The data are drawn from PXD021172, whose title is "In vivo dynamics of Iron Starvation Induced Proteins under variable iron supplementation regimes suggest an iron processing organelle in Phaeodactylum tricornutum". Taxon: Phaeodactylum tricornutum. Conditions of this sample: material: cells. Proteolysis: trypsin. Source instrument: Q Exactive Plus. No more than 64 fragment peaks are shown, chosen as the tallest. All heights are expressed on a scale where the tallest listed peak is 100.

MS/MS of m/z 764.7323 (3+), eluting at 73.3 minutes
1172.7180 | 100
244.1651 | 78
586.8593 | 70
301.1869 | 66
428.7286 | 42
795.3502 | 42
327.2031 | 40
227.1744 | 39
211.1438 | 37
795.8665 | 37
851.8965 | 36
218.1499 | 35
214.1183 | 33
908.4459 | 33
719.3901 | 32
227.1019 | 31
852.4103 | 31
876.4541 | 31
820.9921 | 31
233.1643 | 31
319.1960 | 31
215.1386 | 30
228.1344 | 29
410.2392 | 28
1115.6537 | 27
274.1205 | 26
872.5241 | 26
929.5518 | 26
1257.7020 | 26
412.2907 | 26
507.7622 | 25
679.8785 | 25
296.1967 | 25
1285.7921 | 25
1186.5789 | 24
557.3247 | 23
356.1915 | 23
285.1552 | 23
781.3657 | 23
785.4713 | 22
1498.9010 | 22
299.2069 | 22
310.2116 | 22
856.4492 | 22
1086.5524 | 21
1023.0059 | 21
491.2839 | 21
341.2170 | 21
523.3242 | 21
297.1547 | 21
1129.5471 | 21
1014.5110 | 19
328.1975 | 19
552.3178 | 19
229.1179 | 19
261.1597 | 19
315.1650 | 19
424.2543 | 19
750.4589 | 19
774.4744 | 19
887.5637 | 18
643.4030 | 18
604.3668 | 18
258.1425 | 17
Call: IFSVGEEC[+57.0215]ISGPELQTLLTAK, probability 90%
Formula: C101H166N24O34S
Precursor error: +1.4 ppm
Bond coverage: 7 of 20
Taxon: Phaeodactylum tricornutum
Matched peaks:
1172.7180 | 100 ?
244.1651 | 78 ?
586.8593 | 70 ?
301.1869 | 66 y3-H2O+
428.7286 | 42 ?
795.3502 | 42 ?
327.2031 | 40 ?
227.1744 | 39 ?
211.1438 | 37 ?
795.8665 | 37 ?
851.8965 | 36 ?
218.1499 | 35 y2+
214.1183 | 33 ?
908.4459 | 33 ?
719.3901 | 32 ?
227.1019 | 31 ?
852.4103 | 31 ?
876.4541 | 31 ?
820.9921 | 31 ?
233.1643 | 31 a2+
319.1960 | 31 y3+
215.1386 | 30 ?
228.1344 | 29 ?
410.2392 | 28 ?
1115.6537 | 27 ?
274.1205 | 26 ?
872.5241 | 26 ?
929.5518 | 26 ?
1257.7020 | 26 y12+
412.2907 | 26 ?
507.7622 | 25 ?
679.8785 | 25 ?
296.1967 | 25 ?
1285.7921 | 25 ?
1186.5789 | 24 ?
557.3247 | 23 y10++
356.1915 | 23 ?
285.1552 | 23 ?
781.3657 | 23 ?
785.4713 | 22 ?
1498.9010 | 22 ?
299.2069 | 22 ?
310.2116 | 22 ?
856.4492 | 22 ?
1086.5524 | 21 ?
1023.0059 | 21 ?
491.2839 | 21 ?
341.2170 | 21 ?
523.3242 | 21 ?
297.1547 | 21 ?
1129.5471 | 21 ?
1014.5110 | 19 ?
328.1975 | 19 ?
552.3178 | 19 ?
229.1179 | 19 ?
261.1597 | 19 b2+
315.1650 | 19 ?
424.2543 | 19 ?
750.4589 | 19 ?
774.4744 | 19 y7+
887.5637 | 18 y8+
643.4030 | 18 ?
604.3668 | 18 ?
258.1425 | 17 ?